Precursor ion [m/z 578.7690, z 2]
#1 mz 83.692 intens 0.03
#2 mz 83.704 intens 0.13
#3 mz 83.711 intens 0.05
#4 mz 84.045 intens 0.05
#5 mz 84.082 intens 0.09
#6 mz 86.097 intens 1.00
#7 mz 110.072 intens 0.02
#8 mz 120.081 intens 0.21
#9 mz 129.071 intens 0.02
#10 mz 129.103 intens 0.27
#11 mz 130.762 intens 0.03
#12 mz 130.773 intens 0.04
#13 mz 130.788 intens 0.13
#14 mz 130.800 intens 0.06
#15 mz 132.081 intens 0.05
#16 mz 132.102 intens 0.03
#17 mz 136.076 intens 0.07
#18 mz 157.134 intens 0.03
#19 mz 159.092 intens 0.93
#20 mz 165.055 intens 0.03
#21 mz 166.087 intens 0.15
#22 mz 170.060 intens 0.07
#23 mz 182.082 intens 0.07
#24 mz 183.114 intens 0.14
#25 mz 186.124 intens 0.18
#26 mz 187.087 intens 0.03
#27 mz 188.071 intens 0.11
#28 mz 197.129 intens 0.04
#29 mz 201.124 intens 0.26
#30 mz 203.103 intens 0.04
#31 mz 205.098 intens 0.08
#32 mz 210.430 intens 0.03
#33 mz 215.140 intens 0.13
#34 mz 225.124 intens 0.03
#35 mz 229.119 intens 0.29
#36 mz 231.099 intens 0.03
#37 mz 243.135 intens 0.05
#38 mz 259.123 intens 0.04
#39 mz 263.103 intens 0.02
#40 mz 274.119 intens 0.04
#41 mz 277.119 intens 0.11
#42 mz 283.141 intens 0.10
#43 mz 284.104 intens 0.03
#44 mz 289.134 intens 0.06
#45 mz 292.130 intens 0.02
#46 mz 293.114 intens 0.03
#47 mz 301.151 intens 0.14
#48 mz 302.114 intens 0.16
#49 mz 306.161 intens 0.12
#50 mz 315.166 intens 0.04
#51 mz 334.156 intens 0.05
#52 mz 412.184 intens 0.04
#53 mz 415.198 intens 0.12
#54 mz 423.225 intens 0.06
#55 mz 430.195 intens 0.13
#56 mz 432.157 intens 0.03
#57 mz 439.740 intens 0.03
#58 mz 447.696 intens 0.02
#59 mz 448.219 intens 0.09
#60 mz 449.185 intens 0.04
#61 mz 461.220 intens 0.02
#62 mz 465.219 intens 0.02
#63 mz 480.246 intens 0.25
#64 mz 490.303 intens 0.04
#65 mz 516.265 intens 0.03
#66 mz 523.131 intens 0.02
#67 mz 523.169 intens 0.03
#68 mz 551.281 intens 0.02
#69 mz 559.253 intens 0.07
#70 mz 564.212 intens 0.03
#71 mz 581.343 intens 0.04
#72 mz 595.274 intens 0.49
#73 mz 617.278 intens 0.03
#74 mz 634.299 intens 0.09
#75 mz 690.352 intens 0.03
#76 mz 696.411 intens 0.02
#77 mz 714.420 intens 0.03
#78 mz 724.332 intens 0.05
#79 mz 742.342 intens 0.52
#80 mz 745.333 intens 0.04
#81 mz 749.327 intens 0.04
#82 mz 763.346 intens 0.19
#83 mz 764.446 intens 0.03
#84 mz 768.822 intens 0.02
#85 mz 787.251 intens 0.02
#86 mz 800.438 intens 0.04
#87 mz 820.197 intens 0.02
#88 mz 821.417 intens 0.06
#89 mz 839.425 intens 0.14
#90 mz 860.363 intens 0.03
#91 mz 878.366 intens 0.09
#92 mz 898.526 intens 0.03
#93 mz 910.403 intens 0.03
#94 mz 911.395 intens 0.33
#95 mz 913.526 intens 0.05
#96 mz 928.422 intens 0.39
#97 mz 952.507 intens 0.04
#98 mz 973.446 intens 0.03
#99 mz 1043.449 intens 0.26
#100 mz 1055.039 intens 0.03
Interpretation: IDWFDGKEF
Assignment confidence: 0.99
Monoisotopic mass: 1155.5237 Da | Mass error: -0.2 ppm | Bond coverage: 7 of 8
Ion assignments:
| m/z | ion |
|---|---|
| 166.09 | y1 |
| 423.23 | y3 |
| 480.25 | y4 |
| 595.27 | y5 |
| 742.34 | y6 |
| 928.42 | y7 |
| 1043.45 | y8 |
| 229.12 | b2 |
| 415.20 | b3 |
| 277.12 | y2-H2O |
| 289.13 | y5-H2O++ |
| 724.33 | y6-H2O |
| 910.40 | y7-H2O |
| 911.40 | y7-NH3 |
| 973.45 | b8-H2O |
| 201.12 | a2 |
| 186.12 | internal GK |
| 263.10 | internal FD |
| 274.12 | internal DW-CO |
| 301.15 | internal DGK |
| 302.11 | internal DW |
| 306.16 | internal WF-CO |
| 315.17 | internal GKE |
| 334.16 | internal WF |
| 430.20 | internal DGKE |
| 448.22 | internal FDGK |
| 449.19 | internal DWF |
| 564.21 | internal DWFD |
| 84.05 | immonium E-H2O |
| 84.08 | immonium K-NH3 |
| 86.10 | immonium L/I |
| 120.08 | immonium F |
| 159.09 | immonium W |

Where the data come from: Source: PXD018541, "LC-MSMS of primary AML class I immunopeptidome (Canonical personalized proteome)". Taxonomy: Homo sapiens. Conditions of this sample: material: xenograft tumor from NSG mouse; clinical group: acute myeloid leukemia; extract: MHC class I peptides. Undigested sample; no protease applied. Mass spectrometer: Q Exactive HF.